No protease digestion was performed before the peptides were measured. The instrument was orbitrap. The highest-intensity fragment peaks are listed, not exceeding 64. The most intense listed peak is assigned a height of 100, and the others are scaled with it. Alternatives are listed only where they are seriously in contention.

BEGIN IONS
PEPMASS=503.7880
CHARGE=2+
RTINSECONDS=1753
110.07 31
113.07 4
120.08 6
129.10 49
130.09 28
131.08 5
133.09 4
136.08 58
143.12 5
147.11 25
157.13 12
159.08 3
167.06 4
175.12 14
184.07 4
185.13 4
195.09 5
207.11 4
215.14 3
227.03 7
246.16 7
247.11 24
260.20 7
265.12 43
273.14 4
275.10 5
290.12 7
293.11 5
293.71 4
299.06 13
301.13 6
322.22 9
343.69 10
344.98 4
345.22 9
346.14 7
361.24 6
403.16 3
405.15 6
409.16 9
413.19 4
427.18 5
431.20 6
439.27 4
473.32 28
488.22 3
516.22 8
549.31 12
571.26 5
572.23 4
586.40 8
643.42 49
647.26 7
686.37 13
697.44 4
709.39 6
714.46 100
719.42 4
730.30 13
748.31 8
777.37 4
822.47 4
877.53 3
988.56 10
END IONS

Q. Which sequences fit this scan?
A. EYAGLKVAR (confident)

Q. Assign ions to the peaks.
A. {"y7": 714.46, "imm. Y": 136.08, "y6": 643.42, "a2": 265.12, "y4": 473.32, "y1": 175.12, "y3": 345.22, "y6^2": 322.22, "y5": 586.40, "b3-H2O": 346.14, "y2": 246.16, "b2": 293.11, "b2-H2O": 275.10, "y8^2": 439.27, "y7-NH3": 697.44, "y5^2": 293.71, "y8": 877.53, "b4-H2O": 403.16}
Probably mixed in: GTYHGMTLK, 2+, precursor 504.25. Ions: y1 147.11, b2 159.08, y2 260.20, y3 361.24, b5 516.22, y5 549.31, b6 647.26, y6 686.37, b7 748.31